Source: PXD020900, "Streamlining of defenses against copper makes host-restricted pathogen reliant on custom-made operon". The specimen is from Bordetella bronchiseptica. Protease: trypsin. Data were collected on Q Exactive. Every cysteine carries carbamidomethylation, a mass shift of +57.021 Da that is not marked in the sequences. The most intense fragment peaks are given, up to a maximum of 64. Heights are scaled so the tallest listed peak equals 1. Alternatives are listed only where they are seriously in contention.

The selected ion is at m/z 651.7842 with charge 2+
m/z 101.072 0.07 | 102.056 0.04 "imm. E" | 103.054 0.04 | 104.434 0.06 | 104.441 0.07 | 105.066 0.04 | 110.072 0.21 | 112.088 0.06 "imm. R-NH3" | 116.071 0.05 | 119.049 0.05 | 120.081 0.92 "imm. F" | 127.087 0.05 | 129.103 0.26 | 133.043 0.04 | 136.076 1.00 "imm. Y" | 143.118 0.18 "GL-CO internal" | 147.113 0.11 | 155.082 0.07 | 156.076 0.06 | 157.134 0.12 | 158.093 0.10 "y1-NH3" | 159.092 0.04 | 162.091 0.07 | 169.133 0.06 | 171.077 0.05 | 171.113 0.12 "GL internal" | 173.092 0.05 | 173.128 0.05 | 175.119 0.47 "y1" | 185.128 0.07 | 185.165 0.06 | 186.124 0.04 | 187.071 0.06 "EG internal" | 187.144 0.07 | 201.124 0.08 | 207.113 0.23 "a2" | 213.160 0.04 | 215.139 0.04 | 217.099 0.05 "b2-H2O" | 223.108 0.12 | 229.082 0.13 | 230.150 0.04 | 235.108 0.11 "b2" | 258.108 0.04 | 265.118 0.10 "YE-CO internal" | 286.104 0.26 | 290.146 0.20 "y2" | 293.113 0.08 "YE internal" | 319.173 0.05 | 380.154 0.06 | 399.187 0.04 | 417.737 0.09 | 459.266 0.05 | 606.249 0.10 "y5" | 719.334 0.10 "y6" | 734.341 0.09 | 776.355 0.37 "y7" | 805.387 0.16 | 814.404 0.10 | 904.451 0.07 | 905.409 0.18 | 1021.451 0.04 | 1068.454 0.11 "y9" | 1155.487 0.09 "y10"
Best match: FSYEGLNSDDR
Certainty: 99%
Modified residues: none
Share of listed intensity explained: 56%
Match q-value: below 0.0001
Protein: NADH-quinone oxidoreductase (nuoG, A0ABR4RKZ8)
Taxon: Bordetella bronchiseptica
Neutral mass: 1301.554 Da
Order not fixed by the main ion series: Y3-E4, N7-D9